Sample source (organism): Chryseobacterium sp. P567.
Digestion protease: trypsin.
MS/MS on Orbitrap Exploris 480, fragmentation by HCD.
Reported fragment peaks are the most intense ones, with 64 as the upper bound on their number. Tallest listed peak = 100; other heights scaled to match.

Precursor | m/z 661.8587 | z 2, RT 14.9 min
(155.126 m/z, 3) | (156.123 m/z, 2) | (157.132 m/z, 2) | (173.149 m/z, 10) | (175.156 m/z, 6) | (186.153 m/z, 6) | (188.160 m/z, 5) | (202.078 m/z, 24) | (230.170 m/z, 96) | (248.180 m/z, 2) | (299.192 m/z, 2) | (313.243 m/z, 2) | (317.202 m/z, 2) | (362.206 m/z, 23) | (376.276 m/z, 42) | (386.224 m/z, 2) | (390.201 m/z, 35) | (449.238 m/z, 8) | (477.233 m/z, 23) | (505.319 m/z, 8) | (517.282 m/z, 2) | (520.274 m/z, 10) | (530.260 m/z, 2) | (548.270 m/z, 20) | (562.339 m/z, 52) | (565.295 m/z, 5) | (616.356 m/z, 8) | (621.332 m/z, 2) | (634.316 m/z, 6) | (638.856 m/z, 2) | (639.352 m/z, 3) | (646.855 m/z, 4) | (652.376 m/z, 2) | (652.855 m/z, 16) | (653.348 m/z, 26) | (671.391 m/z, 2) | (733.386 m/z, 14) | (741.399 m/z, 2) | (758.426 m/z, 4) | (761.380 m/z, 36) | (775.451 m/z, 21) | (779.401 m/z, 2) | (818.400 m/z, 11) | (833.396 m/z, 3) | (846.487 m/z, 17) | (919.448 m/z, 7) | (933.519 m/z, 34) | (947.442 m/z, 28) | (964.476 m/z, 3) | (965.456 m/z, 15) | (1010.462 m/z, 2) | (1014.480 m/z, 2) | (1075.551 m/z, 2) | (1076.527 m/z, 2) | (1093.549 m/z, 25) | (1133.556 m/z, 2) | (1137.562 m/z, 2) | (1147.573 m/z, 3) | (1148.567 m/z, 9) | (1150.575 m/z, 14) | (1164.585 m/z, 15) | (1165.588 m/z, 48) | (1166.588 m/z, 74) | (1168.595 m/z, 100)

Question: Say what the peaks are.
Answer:
376.276 → y1
505.319 → y2
562.339 → y3
775.451 → y5
846.487 → y6
933.519 → y7
390.201 → b1
477.233 → b2
548.270 → b3
761.380 → b5
818.400 → b6
947.442 → b7
758.426 → y5-NH3
530.260 → b3-H2O
362.206 → a1
449.238 → a2
520.274 → a3
733.386 → a5
919.448 → a7
652.855 → prec-H2O 2+
653.348 → prec-NH3 2+
230.170 → cleaved tag

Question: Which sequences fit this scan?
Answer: (+229.16)-C(+57.02)SANVGEK(+229.16)
Confidence in the match: near certain
Runners-up: none

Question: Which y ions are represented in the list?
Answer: y1, y2, y3, y5, y6 and y7.

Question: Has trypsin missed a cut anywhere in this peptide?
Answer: Missed sites: 0.

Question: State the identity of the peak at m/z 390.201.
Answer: You are looking at b1 at m/z 390.201, which corresponds to the first residue (C), charge 1+.